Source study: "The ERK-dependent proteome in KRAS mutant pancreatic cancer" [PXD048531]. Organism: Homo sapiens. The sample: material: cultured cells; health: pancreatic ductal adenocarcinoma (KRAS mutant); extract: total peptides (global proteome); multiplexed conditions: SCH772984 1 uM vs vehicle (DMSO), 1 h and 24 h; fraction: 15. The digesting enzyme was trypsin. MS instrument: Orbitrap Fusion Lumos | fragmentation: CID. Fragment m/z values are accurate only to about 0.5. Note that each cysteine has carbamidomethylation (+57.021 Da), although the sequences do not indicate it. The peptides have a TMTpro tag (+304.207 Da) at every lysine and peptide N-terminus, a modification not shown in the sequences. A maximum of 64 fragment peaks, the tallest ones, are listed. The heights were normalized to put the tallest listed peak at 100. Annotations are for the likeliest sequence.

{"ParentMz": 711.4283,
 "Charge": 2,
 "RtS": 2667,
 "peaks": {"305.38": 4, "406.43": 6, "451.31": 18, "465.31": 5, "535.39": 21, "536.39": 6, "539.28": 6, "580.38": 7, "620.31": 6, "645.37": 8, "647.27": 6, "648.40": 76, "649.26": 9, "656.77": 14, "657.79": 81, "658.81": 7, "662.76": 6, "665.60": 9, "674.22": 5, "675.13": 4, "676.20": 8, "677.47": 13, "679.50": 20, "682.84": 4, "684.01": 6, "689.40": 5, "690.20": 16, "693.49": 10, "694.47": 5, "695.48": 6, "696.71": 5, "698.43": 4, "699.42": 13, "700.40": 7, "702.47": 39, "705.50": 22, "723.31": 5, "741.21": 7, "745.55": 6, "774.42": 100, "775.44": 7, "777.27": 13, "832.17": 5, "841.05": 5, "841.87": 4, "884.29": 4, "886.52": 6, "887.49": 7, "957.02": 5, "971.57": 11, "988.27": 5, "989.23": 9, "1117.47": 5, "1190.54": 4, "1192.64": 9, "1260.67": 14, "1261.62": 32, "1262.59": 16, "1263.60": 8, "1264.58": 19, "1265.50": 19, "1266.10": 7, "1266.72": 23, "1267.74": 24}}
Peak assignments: 451.31 y1+ | 535.39 b2+ | 536.39 b2+ 13C | 580.38 y2+ | 648.40 b3+ | 649.26 b3+ 13C | 677.47 y3+ | 702.47 p-H2O++ | 745.55 b4+ | 774.42 y4+ | 775.44 y4+ 13C | 887.49 y5+ | 971.57 b6+
Candidate: TELPPEK [99%]
Modifications: only the fixed ones; Monoisotopic mass: 1420.8423 Da; Mass error: -0.2 ppm; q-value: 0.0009; Protein: Echinoderm microtubule-associated protein-like 4 (EML4, Q9HC35); Observed mass: 1420.842 Da